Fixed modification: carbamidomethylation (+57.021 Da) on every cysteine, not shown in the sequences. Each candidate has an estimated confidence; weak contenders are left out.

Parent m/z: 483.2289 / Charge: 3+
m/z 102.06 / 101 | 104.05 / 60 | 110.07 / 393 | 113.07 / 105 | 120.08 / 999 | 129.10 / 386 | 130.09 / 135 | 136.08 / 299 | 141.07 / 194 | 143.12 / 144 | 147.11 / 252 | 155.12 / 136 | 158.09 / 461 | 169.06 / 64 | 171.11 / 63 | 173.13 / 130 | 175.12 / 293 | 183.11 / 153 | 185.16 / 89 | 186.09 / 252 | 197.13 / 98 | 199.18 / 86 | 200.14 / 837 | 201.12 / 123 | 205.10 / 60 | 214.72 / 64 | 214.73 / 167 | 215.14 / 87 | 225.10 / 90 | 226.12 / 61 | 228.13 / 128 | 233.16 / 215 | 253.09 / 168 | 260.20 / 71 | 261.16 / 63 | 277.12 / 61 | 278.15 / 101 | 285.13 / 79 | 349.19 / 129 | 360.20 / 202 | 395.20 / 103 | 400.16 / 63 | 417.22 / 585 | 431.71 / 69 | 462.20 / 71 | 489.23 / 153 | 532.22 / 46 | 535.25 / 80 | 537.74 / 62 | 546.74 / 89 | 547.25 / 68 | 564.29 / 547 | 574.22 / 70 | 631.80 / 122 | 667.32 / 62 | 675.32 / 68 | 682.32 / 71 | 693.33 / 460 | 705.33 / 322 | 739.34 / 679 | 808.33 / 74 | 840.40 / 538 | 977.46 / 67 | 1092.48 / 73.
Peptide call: NAGIN(deam)HFEFGGGAR (0.99)
Elemental formula: C63H90N20O20
Monoisotopic mass: 1446.6640 Da
Precursor error: +0.6 ppm
Neutral mass: 1446.665 Da
Order not fixed by the main ion series: G3-I4, G11-A13
Peak labels:
  102.06 E immonium
  110.07 H immonium
  120.08 F immonium
  143.12 int GI-CO
  158.09 a2
  169.06 b2-NH3
  171.11 int GI
  175.12 y1
  186.09 b2
  205.10 int FG
  225.10 b3-H2O
  253.09 int N(deam)H
  277.12 int FE
  285.13 int HF
  360.20 y4
  400.16 int N(deam)HF
  417.22 y5
  489.23 y9²⁺
  537.74 y10-H2O²⁺
  546.74 y10²⁺
  564.29 y6
  631.80 y12²⁺
  667.32 y13²⁺
  675.32 y7-H2O
  693.33 y7
  840.40 y8
  977.46 y9
  1092.48 y10

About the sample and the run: The sample: organism: microbial mat metagenome (Epsilon- and Gammaproteobacteria); material: filamentous microbial biofilm; setting: shallow-water marine gas vent, about 3 m depth; extract: total protein, Laemmli buffer and urea, in-gel trypsin digest; method: label-free nanoLC-MS/MS, C18, Q Exactive HF, data-dependent acquisition. Digested with trypsin.